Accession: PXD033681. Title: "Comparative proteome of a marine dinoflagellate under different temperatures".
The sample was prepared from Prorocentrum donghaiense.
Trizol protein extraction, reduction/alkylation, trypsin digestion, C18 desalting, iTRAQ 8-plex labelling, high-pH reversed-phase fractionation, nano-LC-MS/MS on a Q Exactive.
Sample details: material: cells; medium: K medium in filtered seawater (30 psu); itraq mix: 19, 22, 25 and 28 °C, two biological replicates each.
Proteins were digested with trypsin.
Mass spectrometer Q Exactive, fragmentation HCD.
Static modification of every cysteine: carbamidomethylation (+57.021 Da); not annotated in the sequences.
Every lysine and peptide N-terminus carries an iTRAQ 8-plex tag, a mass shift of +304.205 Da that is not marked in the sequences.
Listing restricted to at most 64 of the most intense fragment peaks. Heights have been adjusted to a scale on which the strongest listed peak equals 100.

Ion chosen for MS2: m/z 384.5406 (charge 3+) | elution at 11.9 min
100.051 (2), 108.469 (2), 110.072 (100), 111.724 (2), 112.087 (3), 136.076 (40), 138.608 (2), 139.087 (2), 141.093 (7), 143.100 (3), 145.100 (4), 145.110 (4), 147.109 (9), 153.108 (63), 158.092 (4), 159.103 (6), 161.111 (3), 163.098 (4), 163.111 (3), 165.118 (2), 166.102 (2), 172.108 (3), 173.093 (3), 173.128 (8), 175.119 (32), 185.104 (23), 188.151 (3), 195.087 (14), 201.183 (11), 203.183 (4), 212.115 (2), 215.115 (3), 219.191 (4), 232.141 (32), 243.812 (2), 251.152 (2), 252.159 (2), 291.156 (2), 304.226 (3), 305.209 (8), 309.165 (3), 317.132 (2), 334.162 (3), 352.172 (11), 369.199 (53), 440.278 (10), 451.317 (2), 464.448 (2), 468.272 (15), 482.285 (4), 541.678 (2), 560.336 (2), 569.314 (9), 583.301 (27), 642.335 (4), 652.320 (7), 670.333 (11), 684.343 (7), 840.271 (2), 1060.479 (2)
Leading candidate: YDSIHGR
Chance of being right: 99%
Molecular formula: C43[13C]7H78N15[15N]O15 | Monoisotopic mass: 1150.6038 Da | Mass error: -3.3 ppm | Cleavages seen: 6 of 6 | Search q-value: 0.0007 | Neutral mass: 1150.600 Da | Residues whose order the peaks leave open: none
What each peak is: y1 +R at 175.119, y2 +G at 232.141, y3 +H at 369.199, y3^2+ at 185.104, y4 +I at 482.285, y5 +S at 569.314, y6 +D at 684.343, b1 +Y at 468.272, b2 +D at 583.301, b3 +S at 670.333, y1-NH3 at 158.092, y2-NH3 at 215.115, y3-NH3 at 352.172, y6-NH3^2+ at 334.162, b3-H2O at 652.320, a1 at 440.278, a3 at 642.335, HG internal at 195.087, IH internal at 251.152, imm. H at 110.072, imm. R-NH3 at 112.087, imm. Y at 136.076